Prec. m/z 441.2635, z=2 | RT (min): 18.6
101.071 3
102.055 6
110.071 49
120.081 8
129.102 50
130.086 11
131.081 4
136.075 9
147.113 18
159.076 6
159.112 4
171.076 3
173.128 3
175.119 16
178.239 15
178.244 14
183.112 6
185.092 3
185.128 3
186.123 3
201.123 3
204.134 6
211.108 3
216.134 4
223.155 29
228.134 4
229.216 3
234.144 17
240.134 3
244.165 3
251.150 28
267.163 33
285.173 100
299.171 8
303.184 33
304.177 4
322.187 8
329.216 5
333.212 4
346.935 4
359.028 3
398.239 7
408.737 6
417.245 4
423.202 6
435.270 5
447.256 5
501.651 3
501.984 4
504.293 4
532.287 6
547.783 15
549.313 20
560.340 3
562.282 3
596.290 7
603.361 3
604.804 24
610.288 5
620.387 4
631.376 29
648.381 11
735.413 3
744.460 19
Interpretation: HLAINVSK
Reliability: firm
Not ruled out: none
Modified residues: none
Molecular formula: C39H68N12O11
Monoisotopic mass: 880.5131 Da
Error: -0.7 ppm
Share of listed intensity explained: 47%
Bonds covered: 7 of 7
Species: Homo sapiens
Cleavage: one end was not made by the enzyme
Residues the ladder does not order: none
Identified fragments:
147.113 y(1)+
234.144 y(2)+
333.212 y(3)+
447.256 y(4)+
560.340 y(5)+
631.376 y(6)+
744.460 y(7)+
251.150 b(2)+
322.187 b(3)+
435.270 b(4)+
549.313 b(5)+
648.381 b(6)+
735.413 b(7)+
129.102 y(1)-H2O+
130.086 y(1)-NH3+
216.134 y(2)-H2O+
304.177 b(3)-H2O+
532.287 b(5)-NH3+
223.155 a(2)+
620.387 a(6)+
299.171 internal AIN
398.239 internal AINV
110.071 imm. H

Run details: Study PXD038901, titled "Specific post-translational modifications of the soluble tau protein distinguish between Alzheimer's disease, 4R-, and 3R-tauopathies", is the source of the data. In terms of species, the sample is from Homo sapiens. Experimental condition: material: post mortem brain cortex. Peptides were produced with trypsin as the protease. The mass spectrometer used was Orbitrap Fusion Lumos, with HCD as the fragmentation method.